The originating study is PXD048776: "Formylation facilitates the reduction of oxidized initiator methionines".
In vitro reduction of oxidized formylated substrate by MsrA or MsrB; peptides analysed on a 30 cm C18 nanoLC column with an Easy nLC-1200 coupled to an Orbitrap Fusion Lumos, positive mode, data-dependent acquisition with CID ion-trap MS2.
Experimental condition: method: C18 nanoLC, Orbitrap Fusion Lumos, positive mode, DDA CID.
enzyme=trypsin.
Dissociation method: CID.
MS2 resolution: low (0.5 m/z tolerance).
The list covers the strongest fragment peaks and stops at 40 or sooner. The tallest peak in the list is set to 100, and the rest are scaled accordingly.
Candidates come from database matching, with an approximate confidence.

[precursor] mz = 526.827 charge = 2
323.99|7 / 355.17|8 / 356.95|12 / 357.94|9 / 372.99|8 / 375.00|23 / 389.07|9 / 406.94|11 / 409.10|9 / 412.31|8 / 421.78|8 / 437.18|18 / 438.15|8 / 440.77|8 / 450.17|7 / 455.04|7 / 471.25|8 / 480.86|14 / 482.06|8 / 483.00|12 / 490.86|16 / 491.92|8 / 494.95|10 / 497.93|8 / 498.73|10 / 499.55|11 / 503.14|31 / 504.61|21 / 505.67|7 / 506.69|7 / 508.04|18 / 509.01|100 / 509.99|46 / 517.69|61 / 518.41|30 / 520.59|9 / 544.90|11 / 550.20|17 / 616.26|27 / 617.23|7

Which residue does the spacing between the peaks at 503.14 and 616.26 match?
The separation is 113.12, consistent with leucine or isoleucine (L/I) at residue mass 113.08.

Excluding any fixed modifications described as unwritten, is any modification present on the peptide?
Yes, it bears cyclisation to pyroglutamate on the N-terminus.

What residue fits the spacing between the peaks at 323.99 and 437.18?
The gap amounts to 113.19; the matching residue is leucine or isoleucine (L/I) at residue mass 113.08.

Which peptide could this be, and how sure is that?
[Gln->pyro-Glu]-QVLLLNTIR
Posterior probability: 99%

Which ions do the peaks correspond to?
389.07,y3
503.14,y4
616.26,y5
421.78,y7++
471.25,y8++
323.99,b3
437.18,b4
550.20,b5
517.69,prec-H2O++
617.23,y5 isotope

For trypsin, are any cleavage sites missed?
None.

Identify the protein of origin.
Probable cyclic di-GMP phosphodiesterase PdeA (pdeA, P23842), residues 488 to 496.